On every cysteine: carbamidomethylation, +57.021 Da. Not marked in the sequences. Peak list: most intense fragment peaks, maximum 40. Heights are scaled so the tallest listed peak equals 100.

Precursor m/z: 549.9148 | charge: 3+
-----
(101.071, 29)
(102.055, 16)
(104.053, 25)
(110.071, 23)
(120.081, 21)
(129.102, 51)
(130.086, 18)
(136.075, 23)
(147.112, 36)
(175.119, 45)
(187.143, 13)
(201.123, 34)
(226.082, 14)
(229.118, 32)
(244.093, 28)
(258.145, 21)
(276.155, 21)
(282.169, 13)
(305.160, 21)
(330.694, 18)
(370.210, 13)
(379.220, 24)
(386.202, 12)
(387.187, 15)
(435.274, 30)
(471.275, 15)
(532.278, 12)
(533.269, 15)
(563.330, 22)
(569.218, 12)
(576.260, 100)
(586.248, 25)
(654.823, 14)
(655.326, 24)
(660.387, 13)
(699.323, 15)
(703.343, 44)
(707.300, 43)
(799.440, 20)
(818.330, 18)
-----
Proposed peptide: VENENLNQMGDQEK - 0.99
PTMs: none; Chemical formula: C65H106N20O28S; Backbone bonds with an ion: 7 of 13; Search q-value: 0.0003; Precursor neutral mass: 1646.723 Da; Order taken from the database: V1-E2, N3-N5, N7-Q8, G10-Q12
Annotation: immonium Q (101.07), immonium E (102.06), immonium M (104.05), y1-H2O (129.10), y1-NH3 (130.09), y1 (147.11), a2 (201.12), EN-H2O internal (226.08), b2 (229.12), EN internal (244.09), y2-H2O (258.15), y2 (276.16), y3-H2O (386.20), y3-NH3 (387.19), b5-NH3 (569.22), y5 (576.26), b5 (586.25), b6 (699.32), y6 (707.30), y7-NH3 (818.33)

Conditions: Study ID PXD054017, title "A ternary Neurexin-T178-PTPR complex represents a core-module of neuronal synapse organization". Organisms in this study: Mus musculus and Rattus norvegicus. Conditions of this sample: material: brain membrane fraction; treatment: none (input membranes); method: Q Exactive HF-X, HCD top25. The peptides result from digestion with trypsin. Dissociation method: HCD.